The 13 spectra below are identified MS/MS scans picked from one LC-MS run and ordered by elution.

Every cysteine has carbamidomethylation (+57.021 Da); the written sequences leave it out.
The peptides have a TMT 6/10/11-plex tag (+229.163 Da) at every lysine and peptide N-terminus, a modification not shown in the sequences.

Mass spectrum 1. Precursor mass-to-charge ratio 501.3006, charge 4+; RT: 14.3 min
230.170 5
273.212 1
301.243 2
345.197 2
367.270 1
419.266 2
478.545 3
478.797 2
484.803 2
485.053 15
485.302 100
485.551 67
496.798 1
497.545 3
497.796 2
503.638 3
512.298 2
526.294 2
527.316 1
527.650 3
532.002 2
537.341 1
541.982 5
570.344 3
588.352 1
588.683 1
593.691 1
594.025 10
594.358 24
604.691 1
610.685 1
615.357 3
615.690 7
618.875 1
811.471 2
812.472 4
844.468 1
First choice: DKYGEAM[Oxidation]KK
How sure: 90%
Elemental formula: C78[13C]16H156N16[15N]4O24S; Calculated monoisotopic mass: 2001.1740 Da
Peak annotations: 367.270 is y2++; 345.197 is b1+; 526.294 is b5++; 485.302 is p-CH4SO++++; 496.798 is p-H2O++++; 230.170 is tag ion; 485.551 is p-CH4SO++++ isotope

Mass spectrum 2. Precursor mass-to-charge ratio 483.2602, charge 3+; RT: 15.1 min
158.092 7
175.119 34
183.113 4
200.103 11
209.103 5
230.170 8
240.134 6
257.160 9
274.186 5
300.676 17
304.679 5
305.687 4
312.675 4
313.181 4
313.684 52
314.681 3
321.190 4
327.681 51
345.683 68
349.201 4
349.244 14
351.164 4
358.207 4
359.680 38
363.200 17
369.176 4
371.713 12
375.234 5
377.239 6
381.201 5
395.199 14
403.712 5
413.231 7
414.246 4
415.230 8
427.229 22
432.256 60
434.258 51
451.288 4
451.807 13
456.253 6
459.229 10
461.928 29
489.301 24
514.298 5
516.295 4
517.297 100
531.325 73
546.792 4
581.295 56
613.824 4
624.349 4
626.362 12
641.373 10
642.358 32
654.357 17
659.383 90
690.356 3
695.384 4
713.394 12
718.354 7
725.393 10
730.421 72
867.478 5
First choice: FGM[Oxidation]HAQVGTVR
How sure: 99%
Elemental formula: C60[13C]4H103N18[15N]O17S; Calculated monoisotopic mass: 1446.7605 Da
Peak annotations: 175.119 is y1+; 274.186 is y2+; 375.234 is y3+; 432.256 is y4+; 531.325 is y5+; 659.383 is y6+; 730.421 is y7+; 867.478 is y8+; 377.239 is b1+; 434.258 is b2+; 581.295 is b3+; 718.354 is b4+; 359.680 is b4++; 395.199 is b5++; 459.229 is b6++; 158.092 is y1-NH3+; 257.160 is y2-NH3+; 358.207 is y3-NH3+; 414.246 is y4-H2O+; 415.230 is y4-NH3+; 514.298 is y5-NH3+; 641.373 is y6-H2O+; 642.358 is y6-NH3+; 321.190 is y6-H2O++; 713.394 is y7-NH3+; 517.297 is b3-CH4SO+; 654.357 is b4-CH4SO+; 725.393 is b5-CH4SO+; 349.244 is a1+; 690.356 is a4+; 461.928 is p-CH4SO+++; 200.103 is int(AQ); 209.103 is int(HA); 230.170 is tag ion

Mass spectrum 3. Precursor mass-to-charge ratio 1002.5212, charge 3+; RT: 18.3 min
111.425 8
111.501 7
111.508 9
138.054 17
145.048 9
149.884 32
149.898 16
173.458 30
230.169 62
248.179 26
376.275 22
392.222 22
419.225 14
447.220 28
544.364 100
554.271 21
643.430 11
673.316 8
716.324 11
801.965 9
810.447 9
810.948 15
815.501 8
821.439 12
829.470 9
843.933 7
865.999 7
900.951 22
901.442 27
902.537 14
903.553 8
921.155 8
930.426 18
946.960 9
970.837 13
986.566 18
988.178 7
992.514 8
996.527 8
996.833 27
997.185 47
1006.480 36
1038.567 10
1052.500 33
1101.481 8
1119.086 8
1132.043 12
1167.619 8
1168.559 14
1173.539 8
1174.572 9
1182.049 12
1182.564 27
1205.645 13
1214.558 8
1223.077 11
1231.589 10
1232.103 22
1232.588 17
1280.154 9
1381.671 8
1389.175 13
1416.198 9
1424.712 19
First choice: GCPEQEGNLNKDSTDSATVPAK
How sure: 90%
Elemental formula: C117[13C]12H212N31[15N]3O45S; Calculated monoisotopic mass: 3004.5380 Da
Peak annotations: 376.275 is y1+; 544.364 is y3+; 643.430 is y4+; 902.537 is y7+; 1205.645 is y10+; 1038.567 is y16++; 1280.154 is y20++; 447.220 is b2+; 673.316 is b4+; 930.426 is b6+; 1101.481 is b8+; 1214.558 is b9+; 900.951 is b12++; 1052.500 is b15++; 1182.049 is b18++; 1231.589 is b19++; 1173.539 is b18-NH3++; 1223.077 is b19-NH3++; 419.225 is a2+; 996.527 is p-H2O+++; 996.833 is p-NH3+++; 230.169 is tag ion

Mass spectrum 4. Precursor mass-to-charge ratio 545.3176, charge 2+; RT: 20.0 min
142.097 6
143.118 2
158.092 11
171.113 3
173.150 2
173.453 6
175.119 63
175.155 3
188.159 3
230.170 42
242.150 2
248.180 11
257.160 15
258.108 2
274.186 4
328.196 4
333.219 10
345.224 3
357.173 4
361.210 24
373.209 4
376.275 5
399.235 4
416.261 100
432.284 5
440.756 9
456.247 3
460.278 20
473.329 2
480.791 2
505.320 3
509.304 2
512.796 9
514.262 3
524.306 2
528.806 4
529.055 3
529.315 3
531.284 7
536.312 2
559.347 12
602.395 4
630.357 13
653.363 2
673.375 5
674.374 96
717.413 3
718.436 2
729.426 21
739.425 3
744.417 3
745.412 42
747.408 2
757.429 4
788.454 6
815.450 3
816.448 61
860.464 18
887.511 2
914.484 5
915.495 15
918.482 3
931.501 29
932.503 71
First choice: MVVDAAVR
How sure: 99%
Elemental formula: C44[13C]4H85N12[15N]O13S; Calculated monoisotopic mass: 1088.6215 Da
Peak annotations: 175.119 is y1+; 274.186 is y2+; 345.224 is y3+; 416.261 is y4+; 531.284 is y5+; 630.357 is y6+; 729.426 is y7+; 361.210 is b1+; 460.278 is b2+; 559.347 is b3+; 674.374 is b4+; 745.412 is b5+; 816.448 is b6+; 158.092 is y1-NH3+; 257.160 is y2-NH3+; 328.196 is y3-NH3+; 399.235 is y4-NH3+; 514.262 is y5-NH3+; 333.219 is a1+; 432.284 is a2+; 717.413 is a5+; 788.454 is a6+; 536.312 is p-H2O++; 143.118 is int(AV-CO); 171.113 is int(AV); 242.150 is int(AAV); 258.108 is int(DAA); 230.170 is tag ion

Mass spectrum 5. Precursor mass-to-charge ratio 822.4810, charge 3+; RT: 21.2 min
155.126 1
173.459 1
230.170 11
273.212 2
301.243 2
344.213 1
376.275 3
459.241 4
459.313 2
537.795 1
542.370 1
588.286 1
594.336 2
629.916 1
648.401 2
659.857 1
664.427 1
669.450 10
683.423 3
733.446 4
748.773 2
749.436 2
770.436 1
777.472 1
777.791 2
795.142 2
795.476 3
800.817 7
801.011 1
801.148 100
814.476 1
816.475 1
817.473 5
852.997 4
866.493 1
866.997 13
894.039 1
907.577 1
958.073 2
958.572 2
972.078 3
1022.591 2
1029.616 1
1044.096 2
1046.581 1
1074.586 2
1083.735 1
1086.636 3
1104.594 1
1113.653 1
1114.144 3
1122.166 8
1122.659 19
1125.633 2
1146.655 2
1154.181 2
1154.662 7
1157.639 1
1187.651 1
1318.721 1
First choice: NDEKELMGKPLM[Oxidation]K
How sure: 90%
Elemental formula: C97[13C]16H193N21[15N]4O30S2; Calculated monoisotopic mass: 2464.4205 Da
Peak annotations: 376.275 is y1+; 733.446 is y4+; 344.213 is b1+; 459.241 is b2+; 588.286 is b3+; 1074.586 is b5+; 537.795 is b5++; 1187.651 is b6+; 594.336 is b6++; 1318.721 is b7+; 659.857 is b7++; 866.997 is b9++; 972.078 is b11++; 459.313 is y2-CH4SO+; 669.450 is y4-CH4SO+; 1083.735 is y6-CH4SO+; 1046.581 is a5+; 801.148 is p-CH4SO+++; 816.475 is p-H2O+++; 230.170 is tag ion

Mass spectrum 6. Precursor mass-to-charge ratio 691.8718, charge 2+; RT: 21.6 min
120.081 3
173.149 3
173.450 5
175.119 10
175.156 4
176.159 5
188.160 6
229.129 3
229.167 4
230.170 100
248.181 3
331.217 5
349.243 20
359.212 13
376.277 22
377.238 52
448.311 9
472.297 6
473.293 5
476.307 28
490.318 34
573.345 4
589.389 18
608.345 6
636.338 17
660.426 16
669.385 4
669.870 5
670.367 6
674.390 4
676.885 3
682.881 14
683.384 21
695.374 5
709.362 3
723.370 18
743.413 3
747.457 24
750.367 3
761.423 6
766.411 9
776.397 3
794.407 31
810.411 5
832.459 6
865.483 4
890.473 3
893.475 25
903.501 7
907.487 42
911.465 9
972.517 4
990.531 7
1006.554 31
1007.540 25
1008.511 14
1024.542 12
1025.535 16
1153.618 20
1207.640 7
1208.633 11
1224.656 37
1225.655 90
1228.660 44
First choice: ELTTSAASFAR
How sure: 90%
Elemental formula: C57[13C]4H100N15[15N]O20; Calculated monoisotopic mass: 1381.7404 Da
Peak annotations: 175.119 is y1+; 709.362 is y7+; 810.411 is y8+; 911.465 is y9+; 1024.542 is y10+; 359.212 is b1+; 472.297 is b2+; 573.345 is b3+; 674.390 is b4+; 761.423 is b5+; 832.459 is b6+; 903.501 is b7+; 990.531 is b8+; 1208.633 is b10+; 229.129 is y2-NH3+; 743.413 is b5-H2O+; 972.517 is b8-H2O+; 331.217 is a1+; 120.081 is immonium F; 230.170 is tag ion
Probable co-eluting peptide: FVCSAVNK, 2+, precursor 691.90. Ions: 376.277 is y1+; 476.307 is b2+; 490.318 is y2+; 589.389 is y3+; 636.338 is b3+; 660.426 is y4+; 723.370 is b4+; 747.457 is y5+; 794.407 is b5+; 893.475 is b6+; 907.487 is y6+; 1006.554 is y7+

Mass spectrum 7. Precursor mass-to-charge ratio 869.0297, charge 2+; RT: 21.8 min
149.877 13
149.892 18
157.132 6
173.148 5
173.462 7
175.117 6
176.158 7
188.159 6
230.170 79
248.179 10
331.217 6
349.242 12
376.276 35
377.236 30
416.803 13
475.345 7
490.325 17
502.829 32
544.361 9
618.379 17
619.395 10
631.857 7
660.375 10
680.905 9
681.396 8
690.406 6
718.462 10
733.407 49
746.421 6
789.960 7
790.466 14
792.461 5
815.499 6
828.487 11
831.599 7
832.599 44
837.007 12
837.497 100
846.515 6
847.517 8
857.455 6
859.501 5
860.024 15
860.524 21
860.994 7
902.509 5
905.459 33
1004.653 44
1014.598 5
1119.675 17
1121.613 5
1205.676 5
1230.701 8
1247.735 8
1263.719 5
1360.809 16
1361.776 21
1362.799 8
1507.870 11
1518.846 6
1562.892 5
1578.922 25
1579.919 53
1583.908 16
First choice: FLQDGDKVK
How sure: 99%
Elemental formula: C71[13C]12H136N15[15N]3O21; Calculated monoisotopic mass: 1736.0441 Da
Peak annotations: 376.276 is y1+; 475.345 is y2+; 832.599 is y3+; 1004.653 is y5+; 502.829 is y5++; 1119.675 is y6+; 1247.735 is y7+; 1360.809 is y8+; 680.905 is y8++; 377.236 is b1+; 490.325 is b2+; 618.379 is b3+; 733.407 is b4+; 905.459 is b6+; 631.857 is b7++; 1361.776 is b8+; 681.396 is b8++; 1230.701 is y7-NH3+; 349.242 is a1+; 860.024 is p-H2O++; 860.524 is p-NH3++; 230.170 is tag ion

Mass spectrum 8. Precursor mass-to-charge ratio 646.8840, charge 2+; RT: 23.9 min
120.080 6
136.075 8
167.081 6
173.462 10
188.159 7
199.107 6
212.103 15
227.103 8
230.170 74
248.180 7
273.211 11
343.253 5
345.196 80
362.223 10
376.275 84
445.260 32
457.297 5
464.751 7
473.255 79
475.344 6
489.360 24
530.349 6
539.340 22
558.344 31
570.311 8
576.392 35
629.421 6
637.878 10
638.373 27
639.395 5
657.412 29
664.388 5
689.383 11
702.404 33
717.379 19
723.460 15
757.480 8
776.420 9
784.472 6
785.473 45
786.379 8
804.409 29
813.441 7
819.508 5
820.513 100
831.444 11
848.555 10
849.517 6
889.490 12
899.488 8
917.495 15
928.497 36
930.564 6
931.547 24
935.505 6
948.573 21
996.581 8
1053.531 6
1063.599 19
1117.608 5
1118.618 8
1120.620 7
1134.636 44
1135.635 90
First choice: DQPFSIK
How sure: 99%
Elemental formula: C54[13C]8H99N11[15N]2O16; Calculated monoisotopic mass: 1291.7542 Da
Peak annotations: 376.275 is y1+; 489.360 is y2+; 576.392 is y3+; 723.460 is y4+; 820.513 is y5+; 948.573 is y6+; 345.196 is b1+; 473.255 is b2+; 570.311 is b3+; 717.379 is b4+; 804.409 is b5+; 917.495 is b6+; 930.564 is y6-H2O+; 931.547 is y6-NH3+; 899.488 is b6-H2O+; 445.260 is a2+; 689.383 is a4+; 776.420 is a5+; 637.878 is p-H2O++; 638.373 is p-NH3++; 120.080 is immonium F; 230.170 is tag ion

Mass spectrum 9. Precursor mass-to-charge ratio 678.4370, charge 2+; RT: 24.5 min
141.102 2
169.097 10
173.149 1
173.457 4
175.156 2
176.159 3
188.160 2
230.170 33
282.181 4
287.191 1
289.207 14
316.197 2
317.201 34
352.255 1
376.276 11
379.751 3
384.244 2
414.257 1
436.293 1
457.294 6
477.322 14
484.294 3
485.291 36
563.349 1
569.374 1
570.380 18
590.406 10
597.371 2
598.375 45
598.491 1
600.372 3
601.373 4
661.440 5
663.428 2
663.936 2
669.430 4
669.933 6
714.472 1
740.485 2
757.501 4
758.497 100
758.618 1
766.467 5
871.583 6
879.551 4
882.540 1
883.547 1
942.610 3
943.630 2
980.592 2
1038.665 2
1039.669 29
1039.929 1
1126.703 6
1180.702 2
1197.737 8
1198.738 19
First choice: SPAIPALTK
How sure: 99%
Elemental formula: C57[13C]8H112N12[15N]2O16; Calculated monoisotopic mass: 1354.8590 Da
Peak annotations: 376.276 is y1+; 477.322 is y2+; 590.406 is y3+; 661.440 is y4+; 758.497 is y5+; 379.751 is y5++; 871.583 is y6+; 436.293 is y6++; 942.610 is y7+; 1039.669 is y8+; 317.201 is b1+; 414.257 is b2+; 485.291 is b3+; 598.375 is b4+; 766.467 is b6+; 879.551 is b7+; 980.592 is b8+; 740.485 is y5-H2O+; 289.207 is a1+; 457.294 is a3+; 570.380 is a4+; 669.430 is p-H2O++; 141.102 is int(PA-CO); 169.097 is int(PA); 282.181 is int(PAI); 230.170 is tag ion; 669.933 is p-H2O++ isotope

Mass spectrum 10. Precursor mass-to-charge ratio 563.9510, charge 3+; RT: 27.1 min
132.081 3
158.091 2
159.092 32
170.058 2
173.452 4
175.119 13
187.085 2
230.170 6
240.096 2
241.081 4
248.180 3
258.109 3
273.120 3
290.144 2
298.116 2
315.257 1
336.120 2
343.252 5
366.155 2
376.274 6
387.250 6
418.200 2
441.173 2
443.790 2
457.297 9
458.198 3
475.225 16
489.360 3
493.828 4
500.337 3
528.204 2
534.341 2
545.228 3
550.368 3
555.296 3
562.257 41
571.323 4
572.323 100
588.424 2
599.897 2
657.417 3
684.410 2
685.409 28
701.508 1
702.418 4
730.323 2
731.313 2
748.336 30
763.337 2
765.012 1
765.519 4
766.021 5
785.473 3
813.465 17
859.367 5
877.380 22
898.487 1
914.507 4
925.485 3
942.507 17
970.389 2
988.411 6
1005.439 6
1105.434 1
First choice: LNDLQEWSGQDR
How sure: 99%
Elemental formula: C69[13C]4H113N20[15N]O25; Calculated monoisotopic mass: 1688.8321 Da
Peak annotations: 175.119 is y1+; 290.144 is y2+; 418.200 is y3+; 475.225 is y4+; 562.257 is y5+; 748.336 is y6+; 877.380 is y7+; 1005.439 is y8+; 343.252 is b1+; 457.297 is b2+; 572.323 is b3+; 685.409 is b4+; 813.465 is b5+; 942.507 is b6+; 158.091 is y1-NH3+; 273.120 is y2-NH3+; 458.198 is y4-NH3+; 545.228 is y5-NH3+; 730.323 is y6-H2O+; 731.313 is y6-NH3+; 366.155 is y6-NH3++; 859.367 is y7-H2O+; 988.411 is y8-NH3+; 555.296 is b3-NH3+; 925.485 is b6-NH3+; 315.257 is a1+; 657.417 is a4+; 785.473 is a5+; 914.507 is a6+; 240.096 is int(QE-H2O); 258.109 is int(QE); 159.092 is immonium W; 230.170 is tag ion

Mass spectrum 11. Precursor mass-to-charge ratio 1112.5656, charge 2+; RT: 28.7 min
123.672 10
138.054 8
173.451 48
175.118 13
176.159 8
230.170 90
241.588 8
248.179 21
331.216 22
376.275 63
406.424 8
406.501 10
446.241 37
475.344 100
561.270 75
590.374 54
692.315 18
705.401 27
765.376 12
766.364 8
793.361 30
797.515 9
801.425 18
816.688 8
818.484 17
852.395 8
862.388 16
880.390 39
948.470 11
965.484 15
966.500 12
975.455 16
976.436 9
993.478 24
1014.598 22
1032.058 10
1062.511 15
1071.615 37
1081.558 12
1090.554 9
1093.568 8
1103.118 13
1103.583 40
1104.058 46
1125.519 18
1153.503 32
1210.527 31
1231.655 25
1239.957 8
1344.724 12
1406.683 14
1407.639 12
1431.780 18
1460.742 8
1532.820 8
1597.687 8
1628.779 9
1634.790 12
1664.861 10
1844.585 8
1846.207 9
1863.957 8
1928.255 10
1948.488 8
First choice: TDDMTSLCGPVIDDVK
How sure: 99%
Elemental formula: C88[13C]8H160N20[15N]2O33S2; Calculated monoisotopic mass: 2223.1169 Da
Peak annotations: 376.275 is y1+; 475.344 is y2+; 590.374 is y3+; 705.401 is y4+; 818.484 is y5+; 1014.598 is y7+; 1071.615 is y8+; 1231.655 is y9+; 1344.724 is y10+; 1431.780 is y11+; 1532.820 is y12+; 331.216 is b1+; 446.241 is b2+; 561.270 is b3+; 692.315 is b4+; 793.361 is b5+; 880.390 is b6+; 993.478 is b7+; 1153.503 is b8+; 1210.527 is b9+; 862.388 is b6-H2O+; 975.455 is b7-H2O+; 852.395 is a6+; 965.484 is a7+; 1104.058 is p-NH3++; 230.170 is tag ion

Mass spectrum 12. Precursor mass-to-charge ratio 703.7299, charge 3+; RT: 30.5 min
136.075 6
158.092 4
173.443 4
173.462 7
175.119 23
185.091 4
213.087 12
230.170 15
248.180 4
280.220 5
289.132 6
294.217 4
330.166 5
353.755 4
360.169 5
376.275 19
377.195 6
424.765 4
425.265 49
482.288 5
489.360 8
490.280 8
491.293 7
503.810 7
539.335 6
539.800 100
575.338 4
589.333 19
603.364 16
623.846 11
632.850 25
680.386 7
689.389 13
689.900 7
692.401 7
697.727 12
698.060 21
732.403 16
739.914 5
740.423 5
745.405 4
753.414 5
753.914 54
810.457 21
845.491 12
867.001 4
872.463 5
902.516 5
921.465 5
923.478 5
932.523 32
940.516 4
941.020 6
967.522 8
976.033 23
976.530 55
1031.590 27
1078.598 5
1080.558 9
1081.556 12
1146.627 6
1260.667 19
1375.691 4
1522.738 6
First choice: KFDNDVSLEIIAMR
How sure: 99%
Elemental formula: C88[13C]8H159N21[15N]2O27S; Calculated monoisotopic mass: 2108.1706 Da
Peak annotations: 175.119 is y1+; 377.195 is y3+; 490.280 is y4+; 603.364 is y5+; 732.403 is y6+; 845.491 is y7+; 932.523 is y8+; 1031.590 is y9+; 1146.627 is y10+; 1260.667 is y11+; 1375.691 is y12+; 294.217 is b1++; 425.265 is b3++; 482.288 is b4++; 1078.598 is b5+; 539.800 is b5++; 589.333 is b6++; 632.850 is b7++; 689.389 is b8++; 753.914 is b9++; 810.457 is b10++; 867.001 is b11++; 902.516 is b12++; 158.092 is y1-NH3+; 289.132 is y2-NH3+; 360.169 is y3-NH3+; 623.846 is b7-H2O++; 680.386 is b8-H2O++; 745.405 is b9-NH3++; 697.727 is p-H2O+++; 698.060 is p-NH3+++; 330.166 is int(SLE); 230.170 is tag ion

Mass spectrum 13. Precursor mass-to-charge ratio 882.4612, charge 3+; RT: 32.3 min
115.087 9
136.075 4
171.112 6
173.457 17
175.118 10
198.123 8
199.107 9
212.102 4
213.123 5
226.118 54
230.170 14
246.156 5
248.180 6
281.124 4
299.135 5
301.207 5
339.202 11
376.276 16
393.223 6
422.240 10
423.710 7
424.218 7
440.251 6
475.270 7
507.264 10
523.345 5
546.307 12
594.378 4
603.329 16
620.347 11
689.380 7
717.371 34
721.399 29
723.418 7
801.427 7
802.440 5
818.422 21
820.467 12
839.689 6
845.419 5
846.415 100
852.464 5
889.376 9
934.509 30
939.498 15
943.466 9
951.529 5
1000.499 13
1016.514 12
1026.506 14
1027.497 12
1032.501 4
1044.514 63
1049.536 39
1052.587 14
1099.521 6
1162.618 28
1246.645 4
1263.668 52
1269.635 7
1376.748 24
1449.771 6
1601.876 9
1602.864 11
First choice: ASSAGNEPTPQITLDNVTLNFAR
How sure: 99%
Elemental formula: C111[13C]4H186N31[15N]O39; Calculated monoisotopic mass: 2644.3659 Da
Peak annotations: 175.118 is y1+; 246.156 is y2+; 393.223 is y3+; 507.264 is y4+; 620.347 is y5+; 721.399 is y6+; 820.467 is y7+; 934.509 is y8+; 1049.536 is y9+; 1162.618 is y10+; 1263.668 is y11+; 1376.748 is y12+; 801.427 is y14++; 301.207 is b1+; 475.270 is b3+; 546.307 is b4+; 603.329 is b5+; 717.371 is b6+; 846.415 is b7+; 943.466 is b8+; 1044.514 is b9+; 1269.635 is b11+; 1032.501 is y9-NH3+; 1246.645 is y11-NH3+; 1026.506 is b9-H2O+; 1027.497 is b9-NH3+; 689.380 is a6+; 818.422 is a7+; 1016.514 is a9+; 171.112 is int(PT-CO); 198.123 is int(PQ-CO); 199.107 is int(PT); 226.118 is int(PQ); 339.202 is int(PQI); 424.218 is int(PTPQ); 440.251 is int(TPQI); 230.170 is tag ion

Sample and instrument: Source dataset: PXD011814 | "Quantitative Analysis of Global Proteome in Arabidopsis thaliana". organism=Arabidopsis thaliana. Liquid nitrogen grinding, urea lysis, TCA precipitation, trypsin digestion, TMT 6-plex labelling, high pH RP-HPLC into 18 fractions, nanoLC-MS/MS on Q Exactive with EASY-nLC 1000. Sample conditions: material: seedling. Proteolytic enzyme: trypsin. Spectra were acquired by HCD fragmentation; the instrument was Q Exactive.